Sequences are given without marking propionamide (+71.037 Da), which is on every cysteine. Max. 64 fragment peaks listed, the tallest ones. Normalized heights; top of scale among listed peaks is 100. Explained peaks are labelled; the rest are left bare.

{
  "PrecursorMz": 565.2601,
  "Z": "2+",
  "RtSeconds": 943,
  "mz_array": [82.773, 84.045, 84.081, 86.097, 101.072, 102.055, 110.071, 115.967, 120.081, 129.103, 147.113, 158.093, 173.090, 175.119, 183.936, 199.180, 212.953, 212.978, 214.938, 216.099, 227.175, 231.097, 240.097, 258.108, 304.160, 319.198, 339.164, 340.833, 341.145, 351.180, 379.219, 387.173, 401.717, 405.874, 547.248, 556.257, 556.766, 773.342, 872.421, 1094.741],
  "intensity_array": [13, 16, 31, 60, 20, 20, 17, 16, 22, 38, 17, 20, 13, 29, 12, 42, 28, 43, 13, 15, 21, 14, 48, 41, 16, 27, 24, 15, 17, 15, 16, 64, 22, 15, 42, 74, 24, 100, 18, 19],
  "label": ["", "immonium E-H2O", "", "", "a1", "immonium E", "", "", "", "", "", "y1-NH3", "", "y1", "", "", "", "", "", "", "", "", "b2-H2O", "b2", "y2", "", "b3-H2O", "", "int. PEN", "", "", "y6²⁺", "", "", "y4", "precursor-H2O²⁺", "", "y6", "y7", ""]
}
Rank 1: QEVPENEER (near certain)
PTMs: none; Theoretical neutral mass: 1128.5047 Da; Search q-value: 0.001; Protein match: E3 ubiquitin-protein ligase TRIM21 (TRIM21, Q7YRV4); Residues: 316-324; Observed mass: 1128.506 Da; Order taken from the database: Q1-E2, P4-E5, N6-E7

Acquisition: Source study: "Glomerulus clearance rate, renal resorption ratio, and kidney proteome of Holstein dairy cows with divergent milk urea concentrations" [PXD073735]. This one is from Bos taurus. Conditions of this sample: strain: German Holstein; material: kidney cortex and medulla; medium: total mixed ration, 15% crude protein. Enzyme: trypsin. Note that the instrument was Q Exactive HF.